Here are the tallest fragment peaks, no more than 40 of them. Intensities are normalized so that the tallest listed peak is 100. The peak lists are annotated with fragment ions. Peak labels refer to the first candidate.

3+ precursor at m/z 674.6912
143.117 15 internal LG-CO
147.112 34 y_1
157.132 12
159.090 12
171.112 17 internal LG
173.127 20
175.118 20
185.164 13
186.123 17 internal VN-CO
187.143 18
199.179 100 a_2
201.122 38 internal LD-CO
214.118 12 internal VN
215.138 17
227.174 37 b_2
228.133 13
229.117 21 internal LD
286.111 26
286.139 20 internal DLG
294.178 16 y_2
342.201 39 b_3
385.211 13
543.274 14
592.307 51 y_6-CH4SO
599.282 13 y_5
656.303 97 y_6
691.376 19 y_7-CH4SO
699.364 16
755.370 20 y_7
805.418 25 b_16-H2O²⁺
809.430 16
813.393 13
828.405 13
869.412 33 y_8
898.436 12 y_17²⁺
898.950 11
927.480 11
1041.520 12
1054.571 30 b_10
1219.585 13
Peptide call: LLDLGVDAKEVNVGGM(ox)TFK
Probability: 0.99
Chemical formula: C89H148N22O29S
Calculated mass: 2021.0503 Da
Error: +0.7 ppm
Bonds covered: 9 of 18
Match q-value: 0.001

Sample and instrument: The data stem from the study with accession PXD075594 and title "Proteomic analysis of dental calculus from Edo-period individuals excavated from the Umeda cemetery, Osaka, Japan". The sample: organism: Homo sapiens; material: dental calculus (archaeological). The proteins underwent trypsin digestion. Mass spectrometer Q Exactive Plus, fragmentation HCD.